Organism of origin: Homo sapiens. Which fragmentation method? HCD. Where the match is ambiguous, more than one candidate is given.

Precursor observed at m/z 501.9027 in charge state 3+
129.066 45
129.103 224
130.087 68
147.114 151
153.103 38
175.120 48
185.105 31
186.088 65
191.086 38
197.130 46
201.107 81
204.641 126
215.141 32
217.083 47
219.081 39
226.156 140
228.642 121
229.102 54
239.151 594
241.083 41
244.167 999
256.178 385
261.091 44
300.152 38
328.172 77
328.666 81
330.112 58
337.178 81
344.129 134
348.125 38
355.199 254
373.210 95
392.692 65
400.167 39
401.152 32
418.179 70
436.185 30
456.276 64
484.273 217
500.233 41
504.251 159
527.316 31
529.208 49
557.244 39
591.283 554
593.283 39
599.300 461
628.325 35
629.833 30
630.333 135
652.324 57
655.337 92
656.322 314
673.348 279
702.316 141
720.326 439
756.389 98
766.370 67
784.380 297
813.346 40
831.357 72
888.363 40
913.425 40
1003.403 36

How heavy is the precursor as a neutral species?
Taking the proton mass 1.00728 off the m/z and then multiplying by 3 gives 1502.686 Da.

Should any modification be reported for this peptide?
No modification to report.

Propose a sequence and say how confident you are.
VRPMDGQESMEPK
Match confidence: 0.99
Lower-ranked matches: none in contention

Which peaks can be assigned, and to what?
244.167  y2
239.151  b2-17
591.283  y5
599.300  b5
720.326  y6
256.178  b2
656.322  b6
784.380  b7
355.199  y3-18
129.103  y1-18
484.273  b4
504.251  y4
147.114  y1
702.316  y6-18
226.156  y2-18
344.129  int(PMD)
756.389  a7
373.210  y3
201.107  int(PM-28)
328.666  b6^2
831.357  y7-17
130.087  y1-17
766.370  b7-18
392.692  b7^2
186.088  int(GQ)
456.276  a4
330.112  int(ESM-18)
229.102  int(PM)
529.208  int(PMDGQ)
217.083  int(ES)
261.091  int(ME)
500.233  int(RPMD)
913.425  b8
557.244  b10-18^2
219.081  int(SM)
300.152  b5^2
348.125  int(ESM)
191.086  int(SM-28)
1003.403  y9-17
628.325  a6
401.152  int(PMDG)

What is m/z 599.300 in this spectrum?
The ion b5 accounts for m/z 599.300: the first 5 residues (VRPMD), charge 1+.

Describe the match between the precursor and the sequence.
Calculated m/z 501.9025 implies an error of +0.3 ppm.

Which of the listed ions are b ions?
b2, b4, b5, b6, b7 and b8.

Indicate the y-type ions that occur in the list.
y1, y2, y3, y4, y5 and y6.